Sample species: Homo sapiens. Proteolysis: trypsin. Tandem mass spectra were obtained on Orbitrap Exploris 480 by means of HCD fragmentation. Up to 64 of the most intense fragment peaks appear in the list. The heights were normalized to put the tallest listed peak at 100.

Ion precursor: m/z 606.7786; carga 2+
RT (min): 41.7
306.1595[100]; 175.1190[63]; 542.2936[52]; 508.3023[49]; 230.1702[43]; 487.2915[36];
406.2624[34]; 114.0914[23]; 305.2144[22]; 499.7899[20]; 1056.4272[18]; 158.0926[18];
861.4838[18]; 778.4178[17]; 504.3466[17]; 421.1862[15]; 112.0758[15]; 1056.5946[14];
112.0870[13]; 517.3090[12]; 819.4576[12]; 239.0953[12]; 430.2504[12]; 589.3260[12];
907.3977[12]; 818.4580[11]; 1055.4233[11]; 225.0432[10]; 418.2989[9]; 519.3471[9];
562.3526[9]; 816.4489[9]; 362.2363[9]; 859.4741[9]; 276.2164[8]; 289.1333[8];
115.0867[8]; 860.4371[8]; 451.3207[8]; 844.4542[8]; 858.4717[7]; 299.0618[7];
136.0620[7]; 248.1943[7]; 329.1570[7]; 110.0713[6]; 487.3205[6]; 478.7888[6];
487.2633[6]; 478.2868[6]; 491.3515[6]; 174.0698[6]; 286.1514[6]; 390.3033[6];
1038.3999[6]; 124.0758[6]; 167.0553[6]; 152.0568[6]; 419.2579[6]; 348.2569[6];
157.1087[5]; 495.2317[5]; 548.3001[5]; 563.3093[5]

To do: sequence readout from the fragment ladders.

The 2+ precursor at m/z 606.7786 corresponds to a neutral mass of 1211.543 Da.

y series from the C-terminal end, starting value H2O + H+ (19.018):
y1 175.1190: +156.1012 = R
y2 306.1595: +131.0405 = M
y3 421.1862: +115.0267 = D
Subtracting the last y ion from MH+: 791.36 = a stretch that the mass alone does not identify

b series from the N-terminal end, starting value H+ (1.007):
b1 419.2579: +418.2506 = N with the terminal +304.21
b2 548.3001: +129.0422 = E
b? 907.3977: +359.0976 = a stretch that the mass alone does not identify
What is left from the last b ion to MH+ less water: 287.14 = a gap consistent with M + R, or T + W

Across the two ladders, b 548.3001 to the complement of y 421.1862: 244.07 = a gap consistent with D + E, or M(+15.99) + P

Sequence with mass gaps: (+304.21)-NE[244.07]DMR.

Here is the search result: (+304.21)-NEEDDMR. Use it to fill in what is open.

244.07: ED, 244.070 by calculation
Peptide mass: 1211.541 Da (calculated).

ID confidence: 0.98
Identified fragments: 175.1190 y1 +R, 306.1595 y2 +M, 421.1862 y3 +D, 419.2579 b1 +(+304.21)-N, 548.3001 b2 +E, 907.3977 b5 +EDD, 157.1087 y1-H2O, 158.0926 y1-NH3, 289.1333 y2-NH3, 112.0870 imm(R-NH3), 305.2144 cleaved tag